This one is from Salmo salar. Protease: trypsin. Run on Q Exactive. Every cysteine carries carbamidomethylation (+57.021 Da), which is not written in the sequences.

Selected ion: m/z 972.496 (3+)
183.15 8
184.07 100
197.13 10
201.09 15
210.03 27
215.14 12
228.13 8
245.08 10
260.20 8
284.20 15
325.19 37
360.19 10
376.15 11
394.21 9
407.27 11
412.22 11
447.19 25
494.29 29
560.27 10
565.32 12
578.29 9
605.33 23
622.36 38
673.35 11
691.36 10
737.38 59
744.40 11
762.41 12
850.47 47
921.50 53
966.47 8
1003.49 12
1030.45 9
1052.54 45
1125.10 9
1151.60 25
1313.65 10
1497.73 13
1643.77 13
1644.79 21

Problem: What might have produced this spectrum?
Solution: AEYTLLAPLNSVFTDEVMAIDQSFLK [99%]

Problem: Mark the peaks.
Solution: {"y6+": 737.38, "y8+": 921.50, "y7+": 850.47, "y9+": 1052.54, "y5+": 622.36, "internal PLN": 325.19, "y4+": 494.29, "y10+": 1151.60, "b4-H2O+": 447.19, "y5-NH3+": 605.33, "b2+": 201.09, "y14+": 1643.77, "internal TL": 215.14, "b7+": 762.41, "b6-H2O+": 673.35, "b7-H2O+": 744.40, "y3+": 407.27, "internal PLNS": 412.22, "internal DE": 245.08, "b6+": 691.36, "y6-H2O++": 360.19, "b5-H2O+": 560.27, "internal TL-H2O": 197.13, "b5+": 578.29, "y2+": 260.20, "internal LN": 228.13}